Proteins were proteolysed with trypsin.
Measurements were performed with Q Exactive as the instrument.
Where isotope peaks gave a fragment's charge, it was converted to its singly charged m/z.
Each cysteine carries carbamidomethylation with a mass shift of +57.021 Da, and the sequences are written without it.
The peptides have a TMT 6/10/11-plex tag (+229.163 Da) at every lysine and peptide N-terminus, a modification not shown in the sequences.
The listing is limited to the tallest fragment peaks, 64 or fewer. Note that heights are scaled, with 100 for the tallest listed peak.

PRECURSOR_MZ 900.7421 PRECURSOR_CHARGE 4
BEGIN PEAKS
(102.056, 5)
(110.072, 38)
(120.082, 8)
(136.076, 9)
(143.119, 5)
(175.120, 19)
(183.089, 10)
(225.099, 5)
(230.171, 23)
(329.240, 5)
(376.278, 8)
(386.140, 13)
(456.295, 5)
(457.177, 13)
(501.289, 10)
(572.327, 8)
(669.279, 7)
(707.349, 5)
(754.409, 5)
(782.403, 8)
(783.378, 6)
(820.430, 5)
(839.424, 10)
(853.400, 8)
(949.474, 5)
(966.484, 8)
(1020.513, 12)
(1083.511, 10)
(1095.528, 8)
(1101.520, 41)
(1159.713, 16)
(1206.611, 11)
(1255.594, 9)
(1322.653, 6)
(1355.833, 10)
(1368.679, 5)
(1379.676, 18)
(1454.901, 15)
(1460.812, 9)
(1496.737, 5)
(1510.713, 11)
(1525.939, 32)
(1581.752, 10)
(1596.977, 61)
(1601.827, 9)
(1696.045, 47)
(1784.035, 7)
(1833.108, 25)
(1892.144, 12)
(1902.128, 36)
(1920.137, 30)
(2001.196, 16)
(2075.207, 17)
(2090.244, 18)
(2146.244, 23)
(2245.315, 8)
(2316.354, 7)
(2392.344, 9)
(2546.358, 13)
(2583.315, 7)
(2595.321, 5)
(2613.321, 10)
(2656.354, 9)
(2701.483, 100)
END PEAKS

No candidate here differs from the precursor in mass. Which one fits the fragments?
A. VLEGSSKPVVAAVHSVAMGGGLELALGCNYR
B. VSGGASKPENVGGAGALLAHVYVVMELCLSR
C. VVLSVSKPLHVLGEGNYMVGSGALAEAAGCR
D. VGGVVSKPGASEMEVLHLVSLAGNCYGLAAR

Answer: A (VLEGSSKPVVAAVHSVAMGGGLELALGCNYR). Tally of matched b and y ions: 20 for A, 3 for B, 3 for C and 3 for D.

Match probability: 99%
Matched peaks: {"102.056": "imm E", "110.072": "imm H", "136.076": "imm Y", "175.120": "y1", "225.099": "int HS", "230.171": "whole tag", "329.240": "b1", "669.279": "y5", "853.400": "y7", "966.484": "y8", "1095.528": "y9", "1159.713": "b7", "1322.653": "y12", "1355.833": "b9", "1379.676": "y13", "1454.901": "b10", "1510.713": "y14", "1525.939": "b11", "1581.752": "y15", "1596.977": "b12", "1696.045": "b13", "1833.108": "b14", "1892.144": "a15", "1902.128": "b15-H2O", "1920.137": "b15", "2001.196": "b16-H2O", "2090.244": "b17", "2392.344": "b21"}